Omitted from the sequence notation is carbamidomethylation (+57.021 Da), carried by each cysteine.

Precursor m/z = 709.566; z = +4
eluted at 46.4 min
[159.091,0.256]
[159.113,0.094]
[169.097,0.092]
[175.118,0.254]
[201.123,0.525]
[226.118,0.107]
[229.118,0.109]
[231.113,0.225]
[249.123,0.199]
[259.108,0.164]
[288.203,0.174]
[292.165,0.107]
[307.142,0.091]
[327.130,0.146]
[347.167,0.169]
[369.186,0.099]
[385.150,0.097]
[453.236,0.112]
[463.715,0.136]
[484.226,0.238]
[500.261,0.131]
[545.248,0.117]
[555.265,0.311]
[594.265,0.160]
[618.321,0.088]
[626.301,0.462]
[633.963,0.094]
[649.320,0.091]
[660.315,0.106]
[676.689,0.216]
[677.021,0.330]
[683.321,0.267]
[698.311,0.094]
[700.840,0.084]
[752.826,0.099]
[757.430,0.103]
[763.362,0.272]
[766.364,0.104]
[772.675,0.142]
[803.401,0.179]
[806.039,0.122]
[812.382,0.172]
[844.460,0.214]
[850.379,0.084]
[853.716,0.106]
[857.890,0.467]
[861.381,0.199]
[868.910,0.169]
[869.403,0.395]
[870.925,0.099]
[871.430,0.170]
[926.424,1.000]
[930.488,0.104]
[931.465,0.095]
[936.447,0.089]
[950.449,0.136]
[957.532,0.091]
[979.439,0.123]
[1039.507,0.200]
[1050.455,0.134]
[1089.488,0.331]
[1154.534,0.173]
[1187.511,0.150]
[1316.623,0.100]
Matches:
* EFGSVDDENKPIWMHAEEREECK (confidence 90%)
Chemical formula: C120H179N33O43S2
Theoretical neutral mass: 2834.2276 Da
Explained intensity: 17%
Protein: Kinesin light chain 1 (Klc1, O88447)
Organism: Mus musculus
Order not shown by the fragments: E1-F2, G3-V5, D6-K10, P11-I12, W13-M14, A16-E17, E18-E21, C22-K23
Peak labels:
[159.091,0.256] (imm(W))
[159.113,0.094] (?)
[169.097,0.092] (?)
[175.118,0.254] (?)
[201.123,0.525] (?)
[226.118,0.107] (?)
[229.118,0.109] (?)
[231.113,0.225] (?)
[249.123,0.199] (a2)
[259.108,0.164] (b2-H2O)
[288.203,0.174] (?)
[292.165,0.107] (?)
[307.142,0.091] (y2)
[327.130,0.146] (?)
[347.167,0.169] (?)
[369.186,0.099] (?)
[385.150,0.097] (?)
[453.236,0.112] (?)
[463.715,0.136] (?)
[484.226,0.238] (?)
[500.261,0.131] (?)
[545.248,0.117] (?)
[555.265,0.311] (?)
[594.265,0.160] (y9++)
[618.321,0.088] (?)
[626.301,0.462] (?)
[633.963,0.094] (?)
[649.320,0.091] (?)
[660.315,0.106] (?)
[676.689,0.216] (?)
[677.021,0.330] (?)
[683.321,0.267] (?)
[698.311,0.094] (?)
[700.840,0.084] (?)
[752.826,0.099] (y11++)
[757.430,0.103] (?)
[763.362,0.272] (?)
[766.364,0.104] (?)
[772.675,0.142] (y18+++)
[803.401,0.179] (?)
[806.039,0.122] (?)
[812.382,0.172] (?)
[844.460,0.214] (?)
[850.379,0.084] (y6)
[853.716,0.106] (y21+++)
[857.890,0.467] (y13++)
[861.381,0.199] (?)
[868.910,0.169] (?)
[869.403,0.395] (?)
[870.925,0.099] (?)
[871.430,0.170] (?)
[926.424,1.000] (?)
[930.488,0.104] (?)
[931.465,0.095] (?)
[936.447,0.089] (?)
[950.449,0.136] (?)
[957.532,0.091] (?)
[979.439,0.123] (?)
[1039.507,0.200] (?)
[1050.455,0.134] (y8)
[1089.488,0.331] (?)
[1154.534,0.173] (?)
[1187.511,0.150] (y9)
[1316.623,0.100] (?)
Probably co-isolated: DLYKENPNDLGGWAAHGDR [z=3] - y1 175.118, b2 229.118, y3 347.167, y4 484.226, y5 555.265, y6 626.301, b5 649.320, b6 763.362, y7 812.382, y8 869.403, y9 926.424, y10 1039.507, b9 1089.488, y11 1154.534, b12 1316.623

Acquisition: The sample was taken from Mus musculus. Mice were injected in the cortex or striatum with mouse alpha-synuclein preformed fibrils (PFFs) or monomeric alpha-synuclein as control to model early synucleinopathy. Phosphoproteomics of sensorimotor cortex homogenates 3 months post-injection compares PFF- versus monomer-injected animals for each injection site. The sample: strain: C57; material: sensorimotor cortex homogenate; treatment: alpha-synuclein preformed fibrils; time: 3 months post-injection; extract: phosphopeptide enrichment (PolyMAC). The peptides result from digestion with trypsin. The instrument was Orbitrap Fusion Lumos, and the fragmentation method was HCD.